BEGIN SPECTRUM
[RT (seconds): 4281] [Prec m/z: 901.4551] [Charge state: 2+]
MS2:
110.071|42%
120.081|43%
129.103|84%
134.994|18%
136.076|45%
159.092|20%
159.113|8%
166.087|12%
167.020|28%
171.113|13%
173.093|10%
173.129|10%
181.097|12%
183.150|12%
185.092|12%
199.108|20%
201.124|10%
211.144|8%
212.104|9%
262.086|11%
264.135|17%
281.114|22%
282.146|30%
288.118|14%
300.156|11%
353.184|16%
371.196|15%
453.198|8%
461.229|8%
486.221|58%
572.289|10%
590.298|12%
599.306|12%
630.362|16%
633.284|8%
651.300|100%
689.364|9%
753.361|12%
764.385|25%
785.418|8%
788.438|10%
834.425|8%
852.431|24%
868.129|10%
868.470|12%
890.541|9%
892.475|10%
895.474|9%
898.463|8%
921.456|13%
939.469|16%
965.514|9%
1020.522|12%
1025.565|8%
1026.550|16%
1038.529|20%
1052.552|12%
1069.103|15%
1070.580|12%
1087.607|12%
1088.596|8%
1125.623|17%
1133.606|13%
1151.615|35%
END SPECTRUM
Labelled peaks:
166.09  y1
281.11  y2
453.20  y4
651.30  y6
764.39  y7
262.09  b2
590.30  b5
753.36  b6
852.43  b7
939.47  b8
1038.53  b9
1151.62  b10
633.28  y6-H2O
572.29  b5-H2O
689.36  b6-CH4SO
834.43  b7-H2O
921.46  b8-H2O
461.23  b8-H2O²⁺
1020.52  b9-H2O
1133.61  b10-H2O
282.15  PTT-H2O internal
288.12  TAD internal
300.16  PTT internal
371.20  PTTA internal
486.22  PTTAD internal
120.08  immonium F
136.08  immonium Y
Proposed peptide: NM[Oxidation]KTVYVSVLPTTADF
Reliability: confident
Also possible: -
Mods: oxidation on M2
Precursor mass error: -0.6 ppm
Share of listed intensity explained: 51%
Bond coverage: 10 of 15
Organism: Homo sapiens
Observed mass: 1800.896 Da

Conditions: Species in the dataset: Escherichia coli and Homo sapiens. Sample details: strain: A549; material: cells. Digestion protocol: none (no protease). Mass spectrometer Orbitrap Exploris 480, fragmentation HCD.